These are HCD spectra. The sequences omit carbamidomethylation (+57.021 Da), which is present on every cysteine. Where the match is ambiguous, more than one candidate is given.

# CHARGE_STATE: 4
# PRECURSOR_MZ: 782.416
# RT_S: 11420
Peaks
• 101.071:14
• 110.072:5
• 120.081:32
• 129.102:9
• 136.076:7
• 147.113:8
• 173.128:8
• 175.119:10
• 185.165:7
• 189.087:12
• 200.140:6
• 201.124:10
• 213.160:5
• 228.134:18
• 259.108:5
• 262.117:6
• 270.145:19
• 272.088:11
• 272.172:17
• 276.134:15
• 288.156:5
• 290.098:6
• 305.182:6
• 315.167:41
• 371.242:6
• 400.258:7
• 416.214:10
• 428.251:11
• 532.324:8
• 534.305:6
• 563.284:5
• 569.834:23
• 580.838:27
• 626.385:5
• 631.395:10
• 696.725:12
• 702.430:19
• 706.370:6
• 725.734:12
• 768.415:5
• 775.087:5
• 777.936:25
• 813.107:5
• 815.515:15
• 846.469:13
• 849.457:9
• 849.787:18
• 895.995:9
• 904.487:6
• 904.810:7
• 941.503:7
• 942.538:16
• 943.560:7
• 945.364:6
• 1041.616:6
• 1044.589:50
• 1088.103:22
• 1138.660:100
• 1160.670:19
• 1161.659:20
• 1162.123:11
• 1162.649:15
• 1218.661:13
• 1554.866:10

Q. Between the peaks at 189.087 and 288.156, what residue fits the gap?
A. Peak-to-peak difference 99.069; matches valine (V), residue mass 99.068.

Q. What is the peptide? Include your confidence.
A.
#1 TSVQFQNFSPTVVHPGDLQTQLAVQTKR (confidence 0.99)

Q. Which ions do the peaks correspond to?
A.
1044.589 y19^2+
315.167 SVQ internal
120.081 imm. F
777.936 y14^2+
1088.103 y20^2+
702.430 y6
270.145 b3-18
815.515 y7
101.071 imm. Q
846.469 y15^2+
1218.661 y22^2+
696.725 y19^3+
189.087 b2
725.734 y20^3+
1554.866 y14
175.119 y1
416.214 b4
631.395 y5
895.995 y16^2+
532.324 y4
943.560 y8
904.487 y24^3+
534.305 PTVVH internal
110.072 imm. H
563.284 b5
288.156 b3

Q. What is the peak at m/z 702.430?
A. m/z 702.430 is assigned as y6, that is, the last 6 residues (AVQTKR), charge 1+.